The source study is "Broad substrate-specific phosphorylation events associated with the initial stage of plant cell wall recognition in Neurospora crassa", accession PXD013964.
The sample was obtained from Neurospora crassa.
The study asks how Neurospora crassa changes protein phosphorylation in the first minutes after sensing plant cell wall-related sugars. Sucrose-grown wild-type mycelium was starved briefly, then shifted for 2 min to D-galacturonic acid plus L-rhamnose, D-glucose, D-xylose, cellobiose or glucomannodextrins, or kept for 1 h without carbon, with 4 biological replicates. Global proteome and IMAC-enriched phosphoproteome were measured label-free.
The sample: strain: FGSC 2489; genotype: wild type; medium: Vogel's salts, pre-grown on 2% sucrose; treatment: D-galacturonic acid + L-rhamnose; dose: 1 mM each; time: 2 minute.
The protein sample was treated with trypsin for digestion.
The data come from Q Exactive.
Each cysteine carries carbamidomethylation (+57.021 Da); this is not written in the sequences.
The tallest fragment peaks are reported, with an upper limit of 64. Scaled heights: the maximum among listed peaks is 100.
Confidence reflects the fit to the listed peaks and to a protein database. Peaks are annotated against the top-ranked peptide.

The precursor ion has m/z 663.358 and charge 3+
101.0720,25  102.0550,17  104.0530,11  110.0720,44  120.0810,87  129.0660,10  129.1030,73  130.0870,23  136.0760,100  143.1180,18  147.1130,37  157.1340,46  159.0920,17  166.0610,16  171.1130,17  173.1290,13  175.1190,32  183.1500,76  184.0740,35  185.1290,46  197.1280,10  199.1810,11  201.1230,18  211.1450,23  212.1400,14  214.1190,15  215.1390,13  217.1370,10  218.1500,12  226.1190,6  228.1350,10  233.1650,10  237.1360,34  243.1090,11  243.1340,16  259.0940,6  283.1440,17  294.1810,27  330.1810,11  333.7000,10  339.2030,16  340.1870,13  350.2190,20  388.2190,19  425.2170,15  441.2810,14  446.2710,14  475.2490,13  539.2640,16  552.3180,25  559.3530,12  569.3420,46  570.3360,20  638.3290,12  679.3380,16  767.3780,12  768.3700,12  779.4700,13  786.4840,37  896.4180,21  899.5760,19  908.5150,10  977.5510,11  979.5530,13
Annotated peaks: y(1) +K at 147.11; y(2) +F at 294.18; y(3) +M at 425.22; y(4) +N at 539.26; y(5) +V at 638.33; y(6) +E at 767.38; y(7) +E at 896.42; b(4) at 441.28; b(5) +Q at 569.34; b(6)^2 +P at 333.70; b(7) +I at 779.47; b(8) +Q[Deamidated] at 908.52; b(9) +A at 979.55; y(1)-H2O at 129.10; y(1)-NH3 at 130.09; b(2)-NH3 at 211.15; b(4)-H2O^2 at 212.14; b(5)-NH3 at 552.32; internal-QPI at 339.20; internal-PIQ[Deamidated] at 340.19; imm(Q) at 101.07; imm(E) at 102.06; imm(M) at 104.05; imm(F) at 120.08
Rank 1: KVNVQPIQ[Deamidated]AIEEVNMFK
Estimated confidence: very strong, 98%
Mods: deamidation on Q8
Theoretical neutral mass: 1987.0448 Da
Matched intensity: 40%
Protein: Nascent polypeptide-associated complex subunit beta (npc-2, Q7SDU4)
Protein positions: 48-64
Taxon: Neurospora crassa
Precursor neutral mass: 1987.052 Da
Order not fixed by the main ion series: K1-V4